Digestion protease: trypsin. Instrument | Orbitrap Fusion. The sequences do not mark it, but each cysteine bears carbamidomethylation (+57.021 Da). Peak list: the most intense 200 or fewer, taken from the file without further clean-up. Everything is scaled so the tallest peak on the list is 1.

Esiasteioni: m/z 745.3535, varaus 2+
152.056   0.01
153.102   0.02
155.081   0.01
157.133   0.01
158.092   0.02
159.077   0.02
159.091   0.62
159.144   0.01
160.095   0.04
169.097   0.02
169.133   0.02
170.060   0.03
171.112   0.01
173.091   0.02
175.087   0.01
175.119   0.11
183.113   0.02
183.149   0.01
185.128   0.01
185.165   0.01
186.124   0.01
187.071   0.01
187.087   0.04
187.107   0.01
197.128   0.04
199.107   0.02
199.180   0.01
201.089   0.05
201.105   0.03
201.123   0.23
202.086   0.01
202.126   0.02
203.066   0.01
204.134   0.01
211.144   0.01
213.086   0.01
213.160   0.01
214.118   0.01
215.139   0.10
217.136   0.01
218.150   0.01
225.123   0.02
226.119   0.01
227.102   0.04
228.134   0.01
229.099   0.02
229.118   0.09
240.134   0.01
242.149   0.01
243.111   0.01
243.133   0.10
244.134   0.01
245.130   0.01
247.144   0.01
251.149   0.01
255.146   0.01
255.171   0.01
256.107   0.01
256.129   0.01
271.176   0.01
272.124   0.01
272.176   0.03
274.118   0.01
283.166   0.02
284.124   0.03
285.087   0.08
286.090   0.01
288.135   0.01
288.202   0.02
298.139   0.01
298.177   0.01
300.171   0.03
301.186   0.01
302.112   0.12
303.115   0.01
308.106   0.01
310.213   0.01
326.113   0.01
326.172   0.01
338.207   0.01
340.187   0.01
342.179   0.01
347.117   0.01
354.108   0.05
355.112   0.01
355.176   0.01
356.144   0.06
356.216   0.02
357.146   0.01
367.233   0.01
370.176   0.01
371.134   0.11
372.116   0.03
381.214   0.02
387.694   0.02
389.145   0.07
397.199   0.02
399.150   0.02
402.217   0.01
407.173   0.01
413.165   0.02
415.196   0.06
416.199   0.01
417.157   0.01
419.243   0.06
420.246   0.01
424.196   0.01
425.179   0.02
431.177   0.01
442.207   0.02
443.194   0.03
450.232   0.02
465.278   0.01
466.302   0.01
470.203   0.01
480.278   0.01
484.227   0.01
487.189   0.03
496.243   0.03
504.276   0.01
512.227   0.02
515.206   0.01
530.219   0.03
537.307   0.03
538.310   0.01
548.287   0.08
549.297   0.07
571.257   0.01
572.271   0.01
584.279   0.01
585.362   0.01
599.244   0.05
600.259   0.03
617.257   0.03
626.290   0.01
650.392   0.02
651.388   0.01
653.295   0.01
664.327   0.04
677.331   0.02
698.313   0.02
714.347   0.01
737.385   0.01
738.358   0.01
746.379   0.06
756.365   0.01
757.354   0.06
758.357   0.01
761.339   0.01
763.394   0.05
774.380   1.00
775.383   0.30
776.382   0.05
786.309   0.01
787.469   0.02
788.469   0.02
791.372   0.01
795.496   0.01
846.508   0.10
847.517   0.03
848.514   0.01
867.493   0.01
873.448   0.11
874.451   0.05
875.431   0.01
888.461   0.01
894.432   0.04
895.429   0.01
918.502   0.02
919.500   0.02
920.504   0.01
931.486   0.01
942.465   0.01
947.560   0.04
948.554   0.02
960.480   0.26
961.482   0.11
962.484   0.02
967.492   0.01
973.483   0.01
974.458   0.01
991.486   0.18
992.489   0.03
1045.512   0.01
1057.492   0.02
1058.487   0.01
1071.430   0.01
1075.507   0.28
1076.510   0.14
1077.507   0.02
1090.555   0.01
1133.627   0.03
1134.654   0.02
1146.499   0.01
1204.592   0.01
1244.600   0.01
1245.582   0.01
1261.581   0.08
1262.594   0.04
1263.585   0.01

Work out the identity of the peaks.
- y1 +R, 175.119
- y2 +L, 288.202
- y3 +M, 419.243
- y4 +E, 548.287
- y5 +E, 677.331
- y6 +P, 774.380
- y6++, 387.694
- y7 +V, 873.448
- y8 +S, 960.480
- y9 +D, 1075.507
- y10 +W, 1261.581
- b2 +DL, 229.118
- b3 +W, 415.196
- b4 +D, 530.219
- b5 +S, 617.257
- y1-NH3, 158.092
- y2-NH3, 271.176
- y3-NH3, 402.217
- y6-H2O, 756.365
- y6-NH3, 757.354
- y8-H2O, 942.465
- y9-H2O, 1057.492
- b5-H2O, 599.244
- b6-H2O, 698.313
- a2, 201.123
- SV-H2O internal, 169.097
- VP-CO internal, 169.133
- SV internal, 187.107
- VP internal, 197.128
- PE-CO internal, 199.107
- DS internal, 203.066
- ML-CO internal, 217.136
- PE internal, 227.102
- ML internal, 245.130
- LW-CO internal, 272.176
- WD-CO internal, 274.118
- LW internal, 300.171
- WD internal, 302.112
- VPE internal, 326.172
- PEE internal, 356.144
- WDS-H2O internal, 371.134
- WDS internal, 389.145
- PEEM internal, 487.189
- Imm-W, 159.091
- Imm-W 13C, 160.095
- a2 13C, 202.126
- WD internal 13C, 303.115
- PEE internal 13C, 357.146
- b3 13C, 416.199
- y3 13C, 420.246
- y6-NH3 13C, 758.357
- y6 13C, 775.383
- y6 13C2, 776.382
- y7 13C, 874.451
- y8 13C, 961.482
- y8 13C2, 962.484
- y9-H2O 13C, 1058.487
- y9 13C, 1076.510
- y9 13C2, 1077.507
- y10 13C, 1262.594

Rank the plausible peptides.
DLWDSVPEEMLR [very high, 99%]
Looks chimeric with: AEAPAWCFVNVPMVDVSSTR, charge 3, m/z 746.02; its peaks: b2 201.089, b3 272.124, y4 450.232, y5 549.297, b6 626.290, y6 664.327, y7 763.394, y8 894.432, y9 991.486, y10 1090.555, b10 1146.499, y11 1204.592